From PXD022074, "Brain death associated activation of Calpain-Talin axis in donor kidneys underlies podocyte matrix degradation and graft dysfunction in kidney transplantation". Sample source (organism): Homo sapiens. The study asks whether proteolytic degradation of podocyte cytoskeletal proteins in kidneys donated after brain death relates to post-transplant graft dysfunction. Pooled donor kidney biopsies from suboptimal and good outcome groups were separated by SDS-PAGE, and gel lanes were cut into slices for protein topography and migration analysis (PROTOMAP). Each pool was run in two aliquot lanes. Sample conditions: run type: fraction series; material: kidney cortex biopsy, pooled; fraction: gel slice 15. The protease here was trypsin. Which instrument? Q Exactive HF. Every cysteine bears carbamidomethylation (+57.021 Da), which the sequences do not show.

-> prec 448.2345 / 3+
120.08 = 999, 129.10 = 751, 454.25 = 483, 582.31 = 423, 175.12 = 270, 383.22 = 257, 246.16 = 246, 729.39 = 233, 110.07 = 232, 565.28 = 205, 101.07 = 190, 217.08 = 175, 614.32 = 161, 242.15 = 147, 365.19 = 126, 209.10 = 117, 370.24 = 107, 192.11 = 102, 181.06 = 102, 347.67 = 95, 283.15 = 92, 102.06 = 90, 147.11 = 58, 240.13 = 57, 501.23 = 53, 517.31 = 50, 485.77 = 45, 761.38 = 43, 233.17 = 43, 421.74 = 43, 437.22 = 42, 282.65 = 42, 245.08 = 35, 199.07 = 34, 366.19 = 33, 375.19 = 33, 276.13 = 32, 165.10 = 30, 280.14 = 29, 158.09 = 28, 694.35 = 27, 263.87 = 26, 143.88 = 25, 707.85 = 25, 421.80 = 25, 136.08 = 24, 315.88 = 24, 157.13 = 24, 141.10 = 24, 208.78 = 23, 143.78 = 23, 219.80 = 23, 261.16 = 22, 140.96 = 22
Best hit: DEKGALFQAHAR (confidence 99%)
Modifications: none; Calculated monoisotopic mass: 1341.6789 Da; Cleavages seen: 9 of 11; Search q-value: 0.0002
Fragment assignments:
| m/z | ion |
|---|---|
| 101.07 | imm(Q) |
| 102.06 | imm(E) |
| 110.07 | imm(H) |
| 120.08 | imm(F) |
| 158.09 | y1-NH3 |
| 175.12 | y1 |
| 192.11 | y3^2 |
| 209.10 | int(AH) |
| 217.08 | a2 |
| 233.17 | int(LF-CO) |
| 242.15 | int(GAL) |
| 245.08 | b2 |
| 246.16 | y2 |
| 261.16 | int(LF) |
| 276.13 | int(FQ) |
| 280.14 | int(AHA) |
| 283.15 | y5-NH3^2 |
| 365.19 | y6^2 |
| 366.19 | y3-NH3 |
| 370.24 | int(KGAL) |
| 383.22 | y3 |
| 421.74 | y7^2 |
| 437.22 | y4-NH3 |
| 454.25 | y4 |
| 485.77 | y9^2 |
| 501.23 | b5 |
| 565.28 | y5-NH3 |
| 582.31 | y5 |
| 614.32 | b6 |
| 729.39 | y6 |
| 761.38 | b7 |